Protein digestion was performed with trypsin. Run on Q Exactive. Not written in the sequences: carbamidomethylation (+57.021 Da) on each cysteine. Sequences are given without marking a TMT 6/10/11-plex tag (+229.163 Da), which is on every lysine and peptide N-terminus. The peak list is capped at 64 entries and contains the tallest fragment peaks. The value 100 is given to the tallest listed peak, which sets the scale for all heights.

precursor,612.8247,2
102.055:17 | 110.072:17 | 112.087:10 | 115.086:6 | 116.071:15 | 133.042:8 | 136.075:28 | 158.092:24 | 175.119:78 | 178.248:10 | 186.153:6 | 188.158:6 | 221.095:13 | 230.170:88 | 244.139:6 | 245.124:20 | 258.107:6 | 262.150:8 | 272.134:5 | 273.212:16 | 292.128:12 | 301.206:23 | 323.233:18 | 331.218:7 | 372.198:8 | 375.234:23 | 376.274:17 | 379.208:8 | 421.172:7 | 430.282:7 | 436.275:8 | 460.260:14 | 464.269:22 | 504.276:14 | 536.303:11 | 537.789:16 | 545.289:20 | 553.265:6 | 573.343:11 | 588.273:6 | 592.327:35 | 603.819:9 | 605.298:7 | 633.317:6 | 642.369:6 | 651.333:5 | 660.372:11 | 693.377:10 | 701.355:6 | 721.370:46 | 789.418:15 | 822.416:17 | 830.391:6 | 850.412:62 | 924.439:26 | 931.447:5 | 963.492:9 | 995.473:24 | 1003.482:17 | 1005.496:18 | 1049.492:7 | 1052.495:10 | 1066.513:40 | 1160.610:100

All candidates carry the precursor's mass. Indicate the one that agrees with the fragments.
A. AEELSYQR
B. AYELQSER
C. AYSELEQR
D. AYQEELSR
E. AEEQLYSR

The answer is D.

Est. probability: 99%
Fragment ions: {"immonium E": 102.055, "immonium R-NH3": 112.087, "immonium Y": 136.075, "y1-NH3": 158.092, "y1": 175.119, "cleaved tag": 230.170, "y2-H2O": 244.139, "y2-NH3": 245.124, "QE internal": 258.107, "y2": 262.150, "a1": 273.212, "YQ internal": 292.128, "b1": 301.206, "y3": 375.234, "YQE internal": 421.172, "a2": 436.275, "b2": 464.269, "y4": 504.276, "b3": 592.327, "precursor-H2O(2+)": 603.819, "y5": 633.317, "a4": 693.377, "b4": 721.370, "a5": 822.416, "b5": 850.412, "y7": 924.439, "b6": 963.492}